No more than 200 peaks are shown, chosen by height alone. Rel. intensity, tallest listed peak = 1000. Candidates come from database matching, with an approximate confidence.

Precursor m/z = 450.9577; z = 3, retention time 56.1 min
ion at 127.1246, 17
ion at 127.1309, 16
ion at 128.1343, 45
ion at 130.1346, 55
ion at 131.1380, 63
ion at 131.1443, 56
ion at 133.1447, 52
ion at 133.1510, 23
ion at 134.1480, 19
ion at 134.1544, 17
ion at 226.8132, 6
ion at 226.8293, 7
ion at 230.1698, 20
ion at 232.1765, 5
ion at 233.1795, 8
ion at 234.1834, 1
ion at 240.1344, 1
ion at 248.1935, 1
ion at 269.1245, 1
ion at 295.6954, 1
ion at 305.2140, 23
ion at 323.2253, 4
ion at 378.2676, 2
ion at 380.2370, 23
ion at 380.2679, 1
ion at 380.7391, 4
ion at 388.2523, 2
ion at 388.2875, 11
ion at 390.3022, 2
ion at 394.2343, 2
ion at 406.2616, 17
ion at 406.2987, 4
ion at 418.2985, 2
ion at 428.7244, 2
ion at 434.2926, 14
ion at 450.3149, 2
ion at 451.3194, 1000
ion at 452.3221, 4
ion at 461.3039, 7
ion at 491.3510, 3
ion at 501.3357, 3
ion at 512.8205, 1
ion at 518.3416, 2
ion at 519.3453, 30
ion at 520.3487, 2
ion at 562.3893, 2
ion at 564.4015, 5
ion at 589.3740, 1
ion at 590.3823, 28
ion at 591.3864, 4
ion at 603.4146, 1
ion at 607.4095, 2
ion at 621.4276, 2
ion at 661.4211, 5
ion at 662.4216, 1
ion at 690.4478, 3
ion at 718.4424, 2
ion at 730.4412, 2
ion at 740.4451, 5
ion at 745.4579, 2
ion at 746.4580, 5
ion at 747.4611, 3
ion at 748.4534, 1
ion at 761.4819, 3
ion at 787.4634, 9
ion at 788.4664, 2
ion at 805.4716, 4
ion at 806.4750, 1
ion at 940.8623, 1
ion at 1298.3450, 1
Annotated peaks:
mz,ion
127.1246,reporter ion
127.1309,reporter ion
128.1343,reporter ion
130.1346,reporter ion
131.1380,reporter ion
131.1443,reporter ion
133.1447,reporter ion
133.1510,reporter ion
134.1480,reporter ion
134.1544,reporter ion
240.1344,internal S(-h2o)GI
269.1245,internal AAS(-h2o)G
305.2140,cleaved tag
378.2676,a1
406.2616,b1
434.2926,y1-NH3
491.3510,a2
501.3357,b2-H2O
519.3453,b2
520.3487,b2 isotope
562.3893,a3
564.4015,y2
590.3823,b3
591.3864,b3 isotope
603.4146,y3-H2O
621.4276,y3
661.4211,b4
662.4216,b4 isotope
690.4478,y4
730.4412,b5
761.4819,y5
787.4634,b6
788.4664,b6 isotope
First choice: (tmtpro)-TLAAS(-h2o)GIK(tmtpro)
ID confidence: 0.85
Other contenders: something unlisted (confidence 0.15)
PTMs: a TMTpro tag on the N-terminus, dehydration on S5 and a TMTpro tag on K8
Formula: C49[13C]14H109N11[15N]4O16
Monoisotopic mass: 1349.8528 Da
Precursor mass error: -1.1 ppm
Explained intensity: 31%
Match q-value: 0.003
Measured neutral mass: 1349.851 Da

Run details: The protease used was trypsin. Spectra were acquired on Orbitrap Fusion Lumos.